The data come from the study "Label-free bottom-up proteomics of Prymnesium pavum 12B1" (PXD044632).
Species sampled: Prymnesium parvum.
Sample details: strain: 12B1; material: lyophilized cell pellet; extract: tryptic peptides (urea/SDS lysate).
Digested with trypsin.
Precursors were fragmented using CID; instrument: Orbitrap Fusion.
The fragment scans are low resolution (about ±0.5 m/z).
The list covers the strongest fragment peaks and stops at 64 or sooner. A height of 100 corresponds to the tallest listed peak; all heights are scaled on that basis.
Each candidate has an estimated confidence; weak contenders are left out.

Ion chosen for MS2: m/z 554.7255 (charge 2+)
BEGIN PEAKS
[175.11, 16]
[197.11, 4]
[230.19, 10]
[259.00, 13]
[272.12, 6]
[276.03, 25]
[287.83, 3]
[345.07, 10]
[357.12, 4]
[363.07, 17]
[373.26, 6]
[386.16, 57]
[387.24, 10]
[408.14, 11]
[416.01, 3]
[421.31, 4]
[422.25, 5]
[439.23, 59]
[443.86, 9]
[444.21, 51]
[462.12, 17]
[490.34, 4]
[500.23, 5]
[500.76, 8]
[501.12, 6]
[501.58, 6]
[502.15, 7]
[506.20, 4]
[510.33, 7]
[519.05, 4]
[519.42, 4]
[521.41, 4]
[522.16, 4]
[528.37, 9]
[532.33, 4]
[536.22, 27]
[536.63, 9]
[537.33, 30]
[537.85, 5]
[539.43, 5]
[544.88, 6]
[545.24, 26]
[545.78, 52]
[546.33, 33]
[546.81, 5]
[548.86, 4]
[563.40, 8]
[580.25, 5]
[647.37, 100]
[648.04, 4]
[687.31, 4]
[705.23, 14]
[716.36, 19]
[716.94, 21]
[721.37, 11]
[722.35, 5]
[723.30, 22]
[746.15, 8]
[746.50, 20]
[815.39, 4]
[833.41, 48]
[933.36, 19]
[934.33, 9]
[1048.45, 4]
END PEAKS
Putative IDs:
1. DC(+57.02)SVTC(+57.02)PNR - near certain
Calculated monoisotopic mass: 1107.4437 Da; Intensity explained: 56%; Cleavages seen: 5 of 8; Protein's organism: Prymnesium parvum; Stretches of unproven order: D1-C2, T5-C6, P7-N8
Fragment annotation:
* 175.11 = y1 +R
* 386.16 = y3 +PN
* 647.37 = y5 +TC(+57.02)
* 746.50 = y6 +V
* 833.41 = y7 +S
* 276.03 = b2 +DC(+57.02)
* 363.07 = b3 +S
* 462.12 = b4 +V
* 723.30 = b6 +TC(+57.02)
* 934.33 = b8 +PN
* 272.12 = y2-NH3
* 815.39 = y7-H2O
* 408.14 = y7-H2O++
* 259.00 = b2-NH3
* 345.07 = b3-H2O
* 444.21 = b4-H2O
* 545.24 = b5-H2O
* 705.23 = b6-H2O
* 545.78 = precursor-H2O++
* 387.24 = y3 13C